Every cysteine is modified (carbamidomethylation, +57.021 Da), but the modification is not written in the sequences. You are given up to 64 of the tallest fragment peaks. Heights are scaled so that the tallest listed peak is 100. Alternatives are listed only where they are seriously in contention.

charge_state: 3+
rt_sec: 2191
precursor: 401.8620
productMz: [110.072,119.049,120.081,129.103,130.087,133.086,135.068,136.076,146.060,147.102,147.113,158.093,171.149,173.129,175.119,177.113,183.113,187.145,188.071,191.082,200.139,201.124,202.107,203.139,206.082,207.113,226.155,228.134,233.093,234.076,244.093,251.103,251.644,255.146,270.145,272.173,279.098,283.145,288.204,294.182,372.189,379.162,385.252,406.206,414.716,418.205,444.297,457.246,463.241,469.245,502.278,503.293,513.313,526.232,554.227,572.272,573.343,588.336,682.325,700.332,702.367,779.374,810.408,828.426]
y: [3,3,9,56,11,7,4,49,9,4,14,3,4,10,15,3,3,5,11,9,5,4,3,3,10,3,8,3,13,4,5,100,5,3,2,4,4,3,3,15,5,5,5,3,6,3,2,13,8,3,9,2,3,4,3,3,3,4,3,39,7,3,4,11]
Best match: DYPKGADYFK (secure, 99%)
Modified residues: none; Chemical formula: C57H78N12O17; Calculated monoisotopic mass: 1202.5608 Da; Error: +2.8 ppm; Share of listed intensity explained: 63%; Taxon: Homo sapiens; Neutral mass: 1202.564 Da; Residues the ladder does not order: D1-Y2, G5-A6
Fragment annotation: a2 = 251.10, y1-H2O = 129.10, immonium Y = 136.08, y6 = 700.33, y2 = 294.18, y1 = 147.11, y3 = 457.25, y1-NH3 = 130.09, y7 = 828.43, immonium F = 120.08, y8²⁺ = 463.24, internal PK = 226.16, y7²⁺ = 414.72, internal KGAD = 372.19, internal GAD = 244.09, b2 = 279.10, y4 = 572.27, y6-H2O = 682.33, y7-NH3²⁺ = 406.21, internal PKGAD = 469.25

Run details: Species sampled: Homo sapiens. The proteins had been digested by trypsin. Fragmentation | HCD.